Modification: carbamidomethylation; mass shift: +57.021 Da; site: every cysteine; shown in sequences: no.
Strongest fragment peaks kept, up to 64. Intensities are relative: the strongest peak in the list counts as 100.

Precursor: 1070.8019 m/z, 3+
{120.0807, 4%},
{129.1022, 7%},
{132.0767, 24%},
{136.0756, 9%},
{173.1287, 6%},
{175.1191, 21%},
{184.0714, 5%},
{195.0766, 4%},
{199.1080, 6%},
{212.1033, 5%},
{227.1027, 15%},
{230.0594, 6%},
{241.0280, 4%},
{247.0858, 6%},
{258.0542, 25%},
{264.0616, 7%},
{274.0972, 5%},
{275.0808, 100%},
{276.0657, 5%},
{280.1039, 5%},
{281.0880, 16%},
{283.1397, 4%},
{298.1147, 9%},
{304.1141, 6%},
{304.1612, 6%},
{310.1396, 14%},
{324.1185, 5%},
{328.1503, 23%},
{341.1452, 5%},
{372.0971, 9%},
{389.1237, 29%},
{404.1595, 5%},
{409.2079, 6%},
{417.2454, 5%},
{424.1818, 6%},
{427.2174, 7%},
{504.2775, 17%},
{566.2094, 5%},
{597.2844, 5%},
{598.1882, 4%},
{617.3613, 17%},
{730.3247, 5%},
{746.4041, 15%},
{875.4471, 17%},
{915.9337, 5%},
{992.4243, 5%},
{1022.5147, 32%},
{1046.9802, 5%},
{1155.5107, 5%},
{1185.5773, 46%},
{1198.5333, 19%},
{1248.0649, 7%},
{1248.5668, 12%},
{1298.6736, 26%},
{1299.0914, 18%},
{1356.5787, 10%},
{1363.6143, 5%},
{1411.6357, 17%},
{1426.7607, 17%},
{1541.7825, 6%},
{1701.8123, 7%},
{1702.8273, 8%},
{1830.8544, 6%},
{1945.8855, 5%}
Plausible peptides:
  NCNPETVSTDFDECDKLYFEELSLER [0.99]
Mods: only the fixed ones | Molecular formula: C136H204N34O52S2 | Matched intensity: 77% | Backbone bonds with an ion: 20 of 25 | Protein match: Carbamoyl-phosphate synthase [ammonia], mitochondrial (CPS1, P31327) | Protein positions: 1014-1039 | Taxon: Homo sapiens | Measured neutral mass: 3209.384 Da
Assignments: 275.08 is b2, 1185.58 is y9, 1022.51 is y8, 389.12 is b3, 1298.67 is y10, 258.05 is b2-NH3, 328.15 is internal-PET, 175.12 is y1, 1198.53 is y19²⁺, 504.28 is y4, 875.45 is y7, 617.36 is y5, 1426.76 is y11, 1411.64 is y23²⁺, 746.40 is y6, 227.10 is internal-PE, 310.14 is internal-PET-H2O, 1248.57 is y20²⁺ iso1, 136.08 is Imm-Y, 372.10 is b3-NH3, 1702.83 is y13 iso1, 1248.06 is y20²⁺, 1701.81 is y13, 427.22 is internal-PETV, 1541.78 is y12, 247.09 is a2, 304.16 is y2, 199.11 is internal-PE-CO, 1830.85 is y14, 304.11 is internal-STD, 1046.98 is y16²⁺, 417.25 is y3, 1945.89 is y15, 341.15 is internal-NPE, 212.10 is internal-NP, 915.93 is y14²⁺, 404.16 is internal-CDK, 276.07 is internal-CD, 120.08 is Imm-F, 598.19 is b5-NH3

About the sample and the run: The sample was sourced from Homo sapiens. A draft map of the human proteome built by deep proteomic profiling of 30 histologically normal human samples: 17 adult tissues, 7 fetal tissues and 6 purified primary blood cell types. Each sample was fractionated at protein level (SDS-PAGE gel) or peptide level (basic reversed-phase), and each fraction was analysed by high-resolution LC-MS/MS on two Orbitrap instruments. Conditions of this sample: clinical group: histologically normal; time: fetal; material: liver; extract: basic reversed-phase peptide fractionation; method: basic reversed-phase fractionation, LTQ Orbitrap Elite; fraction: 17. The technique used to fragment the peptides was HCD.